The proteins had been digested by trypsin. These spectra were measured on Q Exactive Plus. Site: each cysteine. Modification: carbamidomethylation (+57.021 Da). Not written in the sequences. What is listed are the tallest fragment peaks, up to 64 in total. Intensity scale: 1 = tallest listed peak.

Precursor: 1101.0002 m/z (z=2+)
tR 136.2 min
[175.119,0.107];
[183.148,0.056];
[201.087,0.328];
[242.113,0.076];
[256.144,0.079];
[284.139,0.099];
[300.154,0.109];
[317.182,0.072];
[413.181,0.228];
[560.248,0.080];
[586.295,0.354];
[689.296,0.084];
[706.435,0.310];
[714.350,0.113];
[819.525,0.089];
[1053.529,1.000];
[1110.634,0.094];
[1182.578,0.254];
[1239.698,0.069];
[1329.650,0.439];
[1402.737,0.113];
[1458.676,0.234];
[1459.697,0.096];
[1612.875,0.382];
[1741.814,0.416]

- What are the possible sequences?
  AEVCPWEFEPLEQPNAER
Reliability: 99%

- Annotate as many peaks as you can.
  175.119 = y1 | 201.087 = b2 | 256.144 = internal-PW-28 | 284.139 = internal-PW | 300.154 = b3 | 413.181 = internal-PWE | 560.248 = internal-PWEF | 586.295 = y5 | 689.296 = internal-PWEFE | 714.350 = y6 | 1053.529 = y9 | 1182.578 = y10 | 1329.650 = y11 | 1458.676 = y12 | 1741.814 = y14

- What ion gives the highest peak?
  That's y9 at m/z 1053.529, in other words the last 9 residues (PLEQPNAER), charge 1+.